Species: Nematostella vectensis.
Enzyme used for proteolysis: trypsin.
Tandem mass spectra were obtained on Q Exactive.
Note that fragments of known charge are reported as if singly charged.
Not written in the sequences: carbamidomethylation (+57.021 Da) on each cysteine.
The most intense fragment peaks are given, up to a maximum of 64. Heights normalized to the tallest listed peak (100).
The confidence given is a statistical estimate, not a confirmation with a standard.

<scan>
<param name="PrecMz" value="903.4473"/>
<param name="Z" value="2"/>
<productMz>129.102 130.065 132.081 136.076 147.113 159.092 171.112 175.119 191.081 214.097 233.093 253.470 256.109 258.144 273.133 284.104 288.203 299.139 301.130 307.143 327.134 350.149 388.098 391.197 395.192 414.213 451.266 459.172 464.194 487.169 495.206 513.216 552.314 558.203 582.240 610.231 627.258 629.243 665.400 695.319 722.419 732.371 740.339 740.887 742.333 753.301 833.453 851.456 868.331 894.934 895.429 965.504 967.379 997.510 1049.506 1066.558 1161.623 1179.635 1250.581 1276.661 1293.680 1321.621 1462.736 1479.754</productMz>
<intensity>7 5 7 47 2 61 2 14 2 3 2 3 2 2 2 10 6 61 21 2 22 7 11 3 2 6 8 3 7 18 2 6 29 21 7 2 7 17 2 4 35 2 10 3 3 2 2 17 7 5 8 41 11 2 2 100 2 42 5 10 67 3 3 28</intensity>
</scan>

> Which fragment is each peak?
imm. Y = 136.076; imm. W = 159.092; GI internal = 171.112; y1 = 175.119; WN-CO internal = 273.133; y2 = 288.203; a2 = 299.139; WN internal = 301.130; b2 = 327.134; YW internal = 350.149; WNL internal = 414.213; y3 = 451.266; YWN internal = 464.194; b3-H2O = 495.206; b3 = 513.216; y4 = 552.314; b4-NH3 = 610.231; b4 = 627.258; y5 = 665.400; y6 = 722.419; b5 = 740.339; y7-H2O = 833.453; y7 = 851.456; parent-NH3++ = 894.934; parent-NH3++ isotope = 895.429; y8 = 965.504; y9 = 1066.558; y10-H2O = 1161.623; y10 = 1179.635; y11-NH3 = 1276.661; y11 = 1293.680; y12-NH3 = 1462.736; y12 = 1479.754

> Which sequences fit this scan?
1) YYWNLTNEGITYLR	firm, 99%

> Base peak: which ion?
The peak at m/z 1066.558 belongs to y9, i.e. the last 9 residues (TNEGITYLR), charge 1+.

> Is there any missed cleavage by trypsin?
None were missed.

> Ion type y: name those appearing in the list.
y1, y2, y3, y4, y5, y6, y7, y8, y9, y10, y11 and y12.

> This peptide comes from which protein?
Plectin/eS10 N-terminal domain-containing protein (NEMVEDRAFT_v1g239161, A7RLM9), residues 65 to 78.